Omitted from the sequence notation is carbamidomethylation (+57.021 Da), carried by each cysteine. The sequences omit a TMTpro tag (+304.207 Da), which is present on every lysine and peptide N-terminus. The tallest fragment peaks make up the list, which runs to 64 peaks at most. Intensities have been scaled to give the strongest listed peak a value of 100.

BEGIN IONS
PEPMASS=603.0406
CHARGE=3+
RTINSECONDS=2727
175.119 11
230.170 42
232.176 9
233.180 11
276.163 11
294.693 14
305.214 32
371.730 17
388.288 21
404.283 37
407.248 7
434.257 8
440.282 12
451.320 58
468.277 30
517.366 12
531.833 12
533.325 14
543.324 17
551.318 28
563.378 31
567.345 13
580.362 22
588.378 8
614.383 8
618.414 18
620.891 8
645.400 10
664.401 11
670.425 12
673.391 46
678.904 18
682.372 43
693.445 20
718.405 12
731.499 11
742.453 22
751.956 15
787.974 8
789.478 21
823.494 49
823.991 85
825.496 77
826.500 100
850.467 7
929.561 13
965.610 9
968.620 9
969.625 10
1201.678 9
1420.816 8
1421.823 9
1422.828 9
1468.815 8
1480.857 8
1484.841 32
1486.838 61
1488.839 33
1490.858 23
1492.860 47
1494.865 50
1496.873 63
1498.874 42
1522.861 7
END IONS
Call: YVDKLEK
Probability correct: 99%
Competing matches: none
Theoretical neutral mass: 1806.1073 Da
Precursor mass error: -4.0 ppm
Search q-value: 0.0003
From protein: Ubiquitin carboxyl-terminal hydrolase 5 (USP5, P45974)
Position in protein: 354-360
Protein's organism: Homo sapiens
Residues whose order the peaks leave open: none
Fragment ions: y1 (451.320); b3 (682.372); whole tag (305.214); y4(2+) (563.378); b1 (468.277); y2 (580.362); y3 (693.445); b6(2+) (678.904); b2 (567.345); y6(2+) (670.425); a1 (440.282); y5(2+) (620.891); b5(2+) (614.383)

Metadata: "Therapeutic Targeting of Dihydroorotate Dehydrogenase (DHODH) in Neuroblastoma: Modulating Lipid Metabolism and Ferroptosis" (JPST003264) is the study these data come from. The biological material was derived from Homo sapiens. Experimental condition: strain: SK-N-BE(2)C; material: cells; medium: DMEM with 10% fetal bovine serum; mixed conditions: Regorafenib vs DMSO vehicle, DHODH shRNA knockdown vs LacZ control; fraction: fraction 7. Proteins were proteolysed with trypsin. Run on Orbitrap Fusion Lumos, fragmented with HCD.